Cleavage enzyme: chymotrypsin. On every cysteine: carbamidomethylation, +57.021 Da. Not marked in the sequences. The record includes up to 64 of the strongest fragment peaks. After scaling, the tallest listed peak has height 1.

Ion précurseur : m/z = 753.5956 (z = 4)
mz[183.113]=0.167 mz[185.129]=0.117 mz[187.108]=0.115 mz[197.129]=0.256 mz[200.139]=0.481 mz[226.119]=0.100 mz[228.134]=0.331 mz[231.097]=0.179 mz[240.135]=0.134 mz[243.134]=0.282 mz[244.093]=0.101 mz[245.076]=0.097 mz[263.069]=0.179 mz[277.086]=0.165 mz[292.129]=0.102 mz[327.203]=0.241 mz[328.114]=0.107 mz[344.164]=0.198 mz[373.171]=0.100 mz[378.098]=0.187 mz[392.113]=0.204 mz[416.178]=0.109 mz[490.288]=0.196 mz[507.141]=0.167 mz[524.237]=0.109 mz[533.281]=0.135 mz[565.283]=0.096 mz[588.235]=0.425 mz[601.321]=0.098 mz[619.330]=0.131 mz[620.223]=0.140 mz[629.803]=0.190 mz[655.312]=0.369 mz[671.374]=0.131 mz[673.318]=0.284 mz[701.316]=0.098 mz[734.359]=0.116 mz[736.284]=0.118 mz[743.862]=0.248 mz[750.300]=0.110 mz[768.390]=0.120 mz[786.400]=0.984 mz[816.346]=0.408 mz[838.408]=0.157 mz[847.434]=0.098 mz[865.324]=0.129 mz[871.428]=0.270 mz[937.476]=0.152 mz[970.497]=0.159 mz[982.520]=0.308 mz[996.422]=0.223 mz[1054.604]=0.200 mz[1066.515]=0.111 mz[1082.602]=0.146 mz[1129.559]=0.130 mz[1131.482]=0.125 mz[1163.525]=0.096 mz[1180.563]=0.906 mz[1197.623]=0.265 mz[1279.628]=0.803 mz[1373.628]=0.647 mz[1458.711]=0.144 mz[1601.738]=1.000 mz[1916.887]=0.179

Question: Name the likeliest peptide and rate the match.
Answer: DGKDKELPVM[+15.9949]EDIDLSDVDM[+15.9949]DEKTEL (prob. 0.99)

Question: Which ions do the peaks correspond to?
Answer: 243.134: y2-H2O | 344.164: int(PVM[+15.9949]) | 373.171: int(DKE) | 378.098: int(DM[+15.9949]D) | 392.113: int(M[+15.9949]ED) | 416.178: b4 | 490.288: y4 | 507.141: int(DM[+15.9949]DE) | 565.283: b10^2 | 588.235: int(PVM[+15.9949]ED) | 601.321: y5-H2O | 619.330: y5 | 629.803: b11^2 | 655.312: b6-H2O | 673.318: b6 | 701.316: int(PVM[+15.9949]EDI) | 734.359: y6 | 743.862: b13^2 | 768.390: b7-H2O | 786.400: b7 | 982.520: b9 | 996.422: y8 | 1129.559: b10 | 1373.628: b12 | 1601.738: b14 | 1916.887: b17